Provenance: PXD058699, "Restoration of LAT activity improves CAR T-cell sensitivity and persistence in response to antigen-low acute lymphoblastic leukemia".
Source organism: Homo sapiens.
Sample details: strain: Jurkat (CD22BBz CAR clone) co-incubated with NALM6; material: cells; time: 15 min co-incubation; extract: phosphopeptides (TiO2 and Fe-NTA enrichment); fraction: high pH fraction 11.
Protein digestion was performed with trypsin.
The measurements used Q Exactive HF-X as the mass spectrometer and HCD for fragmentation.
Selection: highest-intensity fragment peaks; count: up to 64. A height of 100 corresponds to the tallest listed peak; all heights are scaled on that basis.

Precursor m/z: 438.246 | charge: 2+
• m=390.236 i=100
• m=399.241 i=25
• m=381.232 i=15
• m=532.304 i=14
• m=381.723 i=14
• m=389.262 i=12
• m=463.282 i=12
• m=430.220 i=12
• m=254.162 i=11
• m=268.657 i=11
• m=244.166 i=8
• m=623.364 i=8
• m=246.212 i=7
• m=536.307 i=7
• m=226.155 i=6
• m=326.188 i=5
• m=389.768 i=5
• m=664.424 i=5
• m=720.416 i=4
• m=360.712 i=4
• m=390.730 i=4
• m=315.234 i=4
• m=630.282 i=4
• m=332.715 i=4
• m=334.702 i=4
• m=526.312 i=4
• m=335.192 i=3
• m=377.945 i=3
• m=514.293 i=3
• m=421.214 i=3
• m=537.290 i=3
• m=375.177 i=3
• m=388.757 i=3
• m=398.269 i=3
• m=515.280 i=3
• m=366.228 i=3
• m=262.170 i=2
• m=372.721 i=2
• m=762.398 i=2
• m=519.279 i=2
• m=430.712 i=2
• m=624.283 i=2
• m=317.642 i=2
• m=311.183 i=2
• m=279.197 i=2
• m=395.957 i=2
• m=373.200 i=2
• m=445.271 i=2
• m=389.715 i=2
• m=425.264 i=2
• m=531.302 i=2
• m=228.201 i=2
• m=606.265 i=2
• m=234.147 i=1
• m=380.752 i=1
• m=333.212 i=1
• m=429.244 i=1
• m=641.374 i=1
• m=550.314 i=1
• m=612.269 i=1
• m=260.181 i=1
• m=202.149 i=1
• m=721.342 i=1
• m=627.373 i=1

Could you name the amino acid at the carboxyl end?
K (lysine).

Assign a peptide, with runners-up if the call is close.
LK(+4)S(ph)PSQK(+4), probability 99%

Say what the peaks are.
228.201 [b2-H2O], 246.212 [b2], 262.170 [y2-NH3], 279.197 [y2], 315.234 [b3-H3PO4], 332.715 [y6-H3PO4++], 366.228 [y3], 389.262 [precursor-H3PO4++], 429.244 [precursor-H2O++], 445.271 [y4-H2O], 463.282 [y4], 532.304 [y5-H3PO4], 612.269 [y5-H2O], 627.373 [b6-H3PO4], 630.282 [y5], 664.424 [y6-H3PO4], 762.398 [y6]

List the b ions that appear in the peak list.
b2.

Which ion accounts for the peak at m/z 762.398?
For m/z 762.398, the assignment is y6: the last 6 residues (KSPSQK), charge 1+.